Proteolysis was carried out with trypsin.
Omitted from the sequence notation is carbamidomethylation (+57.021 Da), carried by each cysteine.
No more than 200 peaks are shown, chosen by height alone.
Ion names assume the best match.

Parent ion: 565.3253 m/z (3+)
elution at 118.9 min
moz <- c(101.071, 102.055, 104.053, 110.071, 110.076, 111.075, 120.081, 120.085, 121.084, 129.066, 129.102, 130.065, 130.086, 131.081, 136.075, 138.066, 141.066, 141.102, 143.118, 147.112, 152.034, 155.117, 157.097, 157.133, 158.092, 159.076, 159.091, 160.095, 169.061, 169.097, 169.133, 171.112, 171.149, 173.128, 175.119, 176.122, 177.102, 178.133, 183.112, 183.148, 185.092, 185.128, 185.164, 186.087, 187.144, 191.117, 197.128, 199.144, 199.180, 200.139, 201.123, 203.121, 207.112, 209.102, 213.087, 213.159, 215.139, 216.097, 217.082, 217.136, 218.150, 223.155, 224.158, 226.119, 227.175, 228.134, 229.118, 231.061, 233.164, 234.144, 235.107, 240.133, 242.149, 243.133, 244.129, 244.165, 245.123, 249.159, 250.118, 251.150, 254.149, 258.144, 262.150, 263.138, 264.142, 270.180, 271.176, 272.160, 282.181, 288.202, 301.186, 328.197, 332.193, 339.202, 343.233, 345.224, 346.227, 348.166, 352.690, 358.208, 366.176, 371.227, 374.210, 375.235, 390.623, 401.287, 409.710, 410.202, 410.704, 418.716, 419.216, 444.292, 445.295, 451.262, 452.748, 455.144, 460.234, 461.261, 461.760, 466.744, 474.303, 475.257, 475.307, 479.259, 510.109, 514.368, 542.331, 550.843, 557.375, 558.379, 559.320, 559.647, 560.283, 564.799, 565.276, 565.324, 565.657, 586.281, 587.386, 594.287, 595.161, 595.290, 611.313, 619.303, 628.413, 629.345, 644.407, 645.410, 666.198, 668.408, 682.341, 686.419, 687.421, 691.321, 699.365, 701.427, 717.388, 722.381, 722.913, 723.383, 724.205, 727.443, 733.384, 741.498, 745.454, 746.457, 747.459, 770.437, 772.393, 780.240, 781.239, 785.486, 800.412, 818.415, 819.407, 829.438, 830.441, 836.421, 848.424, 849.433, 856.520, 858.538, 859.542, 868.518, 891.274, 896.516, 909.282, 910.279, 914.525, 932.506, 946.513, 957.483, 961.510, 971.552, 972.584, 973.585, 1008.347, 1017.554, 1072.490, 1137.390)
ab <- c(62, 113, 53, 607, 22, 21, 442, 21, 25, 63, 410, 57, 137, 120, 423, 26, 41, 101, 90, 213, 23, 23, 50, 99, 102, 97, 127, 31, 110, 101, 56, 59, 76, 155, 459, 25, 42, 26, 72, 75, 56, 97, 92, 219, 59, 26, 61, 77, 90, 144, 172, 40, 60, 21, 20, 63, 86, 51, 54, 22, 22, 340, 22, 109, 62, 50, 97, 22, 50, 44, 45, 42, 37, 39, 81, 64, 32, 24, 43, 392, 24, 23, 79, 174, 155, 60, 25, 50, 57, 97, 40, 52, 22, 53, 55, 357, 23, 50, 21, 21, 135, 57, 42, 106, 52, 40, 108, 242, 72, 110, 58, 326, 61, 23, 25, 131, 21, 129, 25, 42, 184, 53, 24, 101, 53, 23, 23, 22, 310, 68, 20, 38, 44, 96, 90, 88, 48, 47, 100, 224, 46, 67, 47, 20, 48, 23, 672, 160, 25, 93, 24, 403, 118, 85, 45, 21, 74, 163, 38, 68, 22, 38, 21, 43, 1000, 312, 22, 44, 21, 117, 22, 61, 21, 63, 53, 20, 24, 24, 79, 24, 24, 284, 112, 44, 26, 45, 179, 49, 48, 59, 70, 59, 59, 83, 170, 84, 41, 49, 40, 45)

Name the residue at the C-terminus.
Arginine, R.

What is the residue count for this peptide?
It contains 15 residues.

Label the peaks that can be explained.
{"175.12": "y1 +R", "262.15": "y2 +S", "375.24": "y3 +I", "474.30": "y4 +V", "587.39": "y5 +L", "644.41": "y6 +G", "745.45": "y7 +T", "858.54": "y8 +I", "972.58": "y9 +N", "550.84": "y10++ +K", "251.15": "b2 +HL", "366.18": "b3 +D", "479.26": "b4 +I", "240.13": "b4++", "594.29": "b5 +D", "722.38": "b6 +K", "836.42": "b7 +N", "418.72": "b7++", "475.26": "b8++ +I", "158.09": "y1-NH3", "245.12": "y2-NH3", "358.21": "y3-NH3", "727.44": "y7-H2O", "542.33": "y10-NH3++", "770.44": "y14-NH3++", "348.17": "b3-H2O", "352.69": "b6-H2O++", "818.42": "b7-H2O", "409.71": "b7-H2O++", "410.20": "b7-NH3++", "466.74": "b8-NH3++", "223.16": "a2", "451.26": "a4", "559.32": "p-H2O+++", "559.65": "p-NH3+++", "565.32": "p+++", "131.08": "internal TG-CO", "141.07": "internal TG-H2O", "143.12": "internal GL-CO", "159.08": "internal TG", "171.11": "internal GL", "173.13": "internal IS-CO", "183.11": "internal IS-H2O", "185.16": "internal LV-CO", "187.14": "internal IT-CO", "197.13": "internal IT-H2O", "200.14": "internal NI-CO", "201.12": "internal IS", "213.16": "internal LV", "215.14": "internal IT", "228.13": "internal NI", "229.12": "internal LD", "244.13": "internal DK", "254.15": "internal ITG-H2O", "270.18": "internal GLV", "272.16": "internal ITG", "371.23": "internal TGLV", "110.07": "imm. H", "111.08": "imm. H iso1", "176.12": "y1 iso1", "224.16": "a2 iso1", "410.70": "b7-NH3++ iso1", "419.22": "b7++ iso1", "475.31": "y4 iso1", "565.66": "p+++ iso1", "595.29": "b5 iso1", "645.41": "y6 iso1", "723.38": "b6 iso1", "746.46": "y7 iso1", "747.46": "y7 iso2", "859.54": "y8 iso1", "973.59": "y9 iso1"}

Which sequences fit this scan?
HLDIDKNITGLVISR
Match confidence: 0.99

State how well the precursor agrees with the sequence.
Against the calculated m/z of 565.3247, the error is +1.1 ppm.

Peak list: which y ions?
y1, y2, y3, y4, y5, y6, y7, y8, y9 and y10.